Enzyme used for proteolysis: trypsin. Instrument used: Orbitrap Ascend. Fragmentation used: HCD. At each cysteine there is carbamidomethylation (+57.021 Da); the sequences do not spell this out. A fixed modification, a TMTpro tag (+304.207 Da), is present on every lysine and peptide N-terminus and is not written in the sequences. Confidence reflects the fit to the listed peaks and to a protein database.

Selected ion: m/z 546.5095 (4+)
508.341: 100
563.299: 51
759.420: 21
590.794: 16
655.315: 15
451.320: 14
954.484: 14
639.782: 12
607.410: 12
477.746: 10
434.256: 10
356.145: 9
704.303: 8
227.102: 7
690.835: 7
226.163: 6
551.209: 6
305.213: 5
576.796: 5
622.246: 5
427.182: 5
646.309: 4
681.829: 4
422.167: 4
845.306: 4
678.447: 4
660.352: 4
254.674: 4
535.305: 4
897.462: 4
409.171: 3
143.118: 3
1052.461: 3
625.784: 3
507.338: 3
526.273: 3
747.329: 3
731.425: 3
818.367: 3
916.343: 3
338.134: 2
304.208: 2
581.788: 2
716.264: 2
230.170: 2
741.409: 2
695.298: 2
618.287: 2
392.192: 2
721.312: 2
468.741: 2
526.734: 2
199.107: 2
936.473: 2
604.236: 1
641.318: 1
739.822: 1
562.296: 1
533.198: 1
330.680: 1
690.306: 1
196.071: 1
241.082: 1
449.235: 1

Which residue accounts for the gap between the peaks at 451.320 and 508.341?
The gap is 57.021, which matches glycine (G), residue mass 57.021.

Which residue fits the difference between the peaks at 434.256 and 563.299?
Subtraction gives 129.043, which matches the residue mass of glutamate (E) (129.043).

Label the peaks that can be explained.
[(199.107, "EP-CO internal"), (226.163, "y1++"), (227.102, "EP internal"), (254.674, "y2++"), (304.208, "y3++"), (305.213, "whole tag"), (338.134, "PEE-H2O internal"), (356.145, "PEE internal"), (427.182, "PEEA internal"), (434.256, "b1"), (451.320, "y1"), (508.341, "y2"), (535.305, "a2"), (563.299, "b2"), (607.410, "y3"), (660.352, "b3"), (678.447, "y4"), (731.425, "a4"), (741.409, "b4-H2O"), (759.420, "b4"), (1052.461, "b7-H3PO4")]

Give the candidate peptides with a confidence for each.
EEPVS(ph)S(ph)GPEEAVGK [confident, 99%]

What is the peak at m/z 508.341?
For m/z 508.341, the assignment is y2: the last 2 residues (GK), charge 1+.

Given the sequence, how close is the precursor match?
Theory gives m/z 546.5096; the error is then -0.2 ppm.

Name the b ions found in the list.
b1, b2, b3 and b4.

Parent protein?
Nucleolar protein 56 (NOP56, O00567), residues 565 to 578.